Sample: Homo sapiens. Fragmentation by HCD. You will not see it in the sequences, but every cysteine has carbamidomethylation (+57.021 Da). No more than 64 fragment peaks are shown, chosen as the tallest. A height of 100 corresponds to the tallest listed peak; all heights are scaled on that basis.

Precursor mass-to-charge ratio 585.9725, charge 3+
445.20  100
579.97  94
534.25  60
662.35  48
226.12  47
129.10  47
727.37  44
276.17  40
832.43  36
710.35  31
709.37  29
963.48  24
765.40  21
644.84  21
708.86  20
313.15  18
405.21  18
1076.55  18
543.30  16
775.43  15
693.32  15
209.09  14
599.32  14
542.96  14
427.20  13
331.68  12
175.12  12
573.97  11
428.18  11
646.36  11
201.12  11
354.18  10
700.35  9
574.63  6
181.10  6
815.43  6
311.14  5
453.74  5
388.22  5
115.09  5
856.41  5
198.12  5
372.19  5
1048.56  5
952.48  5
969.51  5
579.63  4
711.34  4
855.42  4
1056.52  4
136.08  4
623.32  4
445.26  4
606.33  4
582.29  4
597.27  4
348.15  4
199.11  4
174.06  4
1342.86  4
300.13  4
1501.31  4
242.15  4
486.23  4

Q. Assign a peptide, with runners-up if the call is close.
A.
  EPLQRPEMLKEETR | 99%

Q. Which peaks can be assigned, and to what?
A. 175.12 y1 +R; 276.17 y2 +T; 405.21 y3 +E; 534.25 y4 +E; 662.35 y5 +K; 331.68 y5(2+); 775.43 y6 +L; 388.22 y6(2+); 453.74 y7(2+) +M; 644.84 y10(2+) +RPE; 708.86 y11(2+) +Q; 765.40 y12(2+) +L; 542.96 y13(3+) +P; 700.35 y11-NH3(2+); 209.09 b2-H2O; 606.33 b5-H2O; 832.43 b7-H2O; 963.48 b8-H2O; 1076.55 b9-H2O; 199.11 a2; 579.97 precursor-H2O(3+); 242.15 int. LQ; 543.30 y13(3+) isotope; 709.37 y11(2+) isotope